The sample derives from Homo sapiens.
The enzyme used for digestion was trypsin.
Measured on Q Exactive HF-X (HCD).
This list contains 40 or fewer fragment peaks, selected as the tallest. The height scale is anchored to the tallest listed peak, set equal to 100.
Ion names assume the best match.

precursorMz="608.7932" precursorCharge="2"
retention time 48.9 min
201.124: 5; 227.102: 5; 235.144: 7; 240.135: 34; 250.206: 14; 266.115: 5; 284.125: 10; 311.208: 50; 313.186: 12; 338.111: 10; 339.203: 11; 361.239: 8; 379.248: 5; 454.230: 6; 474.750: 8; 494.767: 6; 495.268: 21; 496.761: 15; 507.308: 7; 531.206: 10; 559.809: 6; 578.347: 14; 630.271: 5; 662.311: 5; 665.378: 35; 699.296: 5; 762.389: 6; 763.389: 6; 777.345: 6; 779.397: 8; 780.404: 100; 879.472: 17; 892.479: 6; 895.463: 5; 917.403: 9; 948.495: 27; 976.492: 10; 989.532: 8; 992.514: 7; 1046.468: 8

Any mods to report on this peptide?
Yes - phosphorylation on S3 and a SILAC label on K11.

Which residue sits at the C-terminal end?
K (lysine).

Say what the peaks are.
mz,ion
250.206,y2+ +VK(+4.03)
379.248,y3+ +E
507.308,y4+ +Q
578.347,y5+ +A
665.378,y6+ +S
780.404,y7+ +D
879.472,y8+ +V
1046.468,y9+ +S(+79.97)
338.111,b3+ +GLS(+79.97)
361.239,y3-H2O+
762.389,y7-H2O+
948.495,y9-H3PO4+
474.750,y9-H3PO4++
240.135,b3-H3PO4+
339.203,b4-H3PO4+
454.230,b5-H3PO4+

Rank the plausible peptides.
- GLS(+79.97)VDSAQEVK(+4.03) [confident]

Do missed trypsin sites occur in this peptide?
There are none.